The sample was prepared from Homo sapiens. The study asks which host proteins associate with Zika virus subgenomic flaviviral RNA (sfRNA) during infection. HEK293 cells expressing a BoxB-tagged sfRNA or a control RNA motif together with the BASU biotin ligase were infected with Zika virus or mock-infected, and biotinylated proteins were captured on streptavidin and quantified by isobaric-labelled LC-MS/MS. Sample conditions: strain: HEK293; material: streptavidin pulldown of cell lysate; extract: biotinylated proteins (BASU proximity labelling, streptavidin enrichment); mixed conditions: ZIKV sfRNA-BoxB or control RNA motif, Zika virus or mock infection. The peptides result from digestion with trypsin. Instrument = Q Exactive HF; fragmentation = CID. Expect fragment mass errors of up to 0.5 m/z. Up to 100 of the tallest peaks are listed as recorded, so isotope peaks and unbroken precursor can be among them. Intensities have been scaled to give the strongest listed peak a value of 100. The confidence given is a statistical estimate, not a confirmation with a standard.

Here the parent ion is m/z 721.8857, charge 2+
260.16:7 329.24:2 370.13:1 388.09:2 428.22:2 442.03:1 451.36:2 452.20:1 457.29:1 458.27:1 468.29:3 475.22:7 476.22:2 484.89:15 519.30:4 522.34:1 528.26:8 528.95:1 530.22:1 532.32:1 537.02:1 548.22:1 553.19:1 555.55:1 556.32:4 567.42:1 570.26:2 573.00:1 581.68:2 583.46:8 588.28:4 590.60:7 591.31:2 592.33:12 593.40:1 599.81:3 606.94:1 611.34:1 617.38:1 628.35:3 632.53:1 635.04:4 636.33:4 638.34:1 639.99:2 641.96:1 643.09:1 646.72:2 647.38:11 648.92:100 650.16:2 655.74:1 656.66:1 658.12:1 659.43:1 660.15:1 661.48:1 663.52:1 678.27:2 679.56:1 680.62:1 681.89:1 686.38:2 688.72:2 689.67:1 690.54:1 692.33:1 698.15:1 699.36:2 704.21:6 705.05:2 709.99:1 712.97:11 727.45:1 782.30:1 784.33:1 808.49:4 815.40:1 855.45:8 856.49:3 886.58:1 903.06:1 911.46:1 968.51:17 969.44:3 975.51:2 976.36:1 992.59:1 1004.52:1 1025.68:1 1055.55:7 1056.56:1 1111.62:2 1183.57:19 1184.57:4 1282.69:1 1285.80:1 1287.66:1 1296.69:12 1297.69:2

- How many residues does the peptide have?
  Number of residues: 9.

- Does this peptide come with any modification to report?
  The answer is yes: a TMTpro tag on the N-terminus and carbamidomethylation on C2.

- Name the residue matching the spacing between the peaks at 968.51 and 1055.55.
  Gap of 87.04 observed, consistent with residue mass 87.03 for serine (S).

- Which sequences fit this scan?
  1) (+304.21)-YC(+57.02)VQLSQIQ (almost certain, 99%)

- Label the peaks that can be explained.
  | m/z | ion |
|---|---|
| 260.16 | y(2) |
| 388.09 | y(3) |
| 468.29 | b(1) |
| 475.22 | y(4) |
| 476.22 | y(4) iso1 |
| 570.26 | y(5)-H2O |
| 588.28 | y(5) |
| 628.35 | b(2) |
| 712.97 | parent-H2O²⁺ |
| 855.45 | b(4) |
| 856.49 | b(4) iso1 |
| 968.51 | b(5) |
| 969.44 | b(5) iso1 |
| 1055.55 | b(6) |
| 1056.56 | b(6) iso1 |
| 1183.57 | b(7) |
| 1184.57 | b(7) iso1 |
| 1296.69 | b(8) |
| 1297.69 | b(8) iso1 |

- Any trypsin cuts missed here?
  Zero.

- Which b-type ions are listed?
  b1, b2, b4, b5, b6, b7 and b8.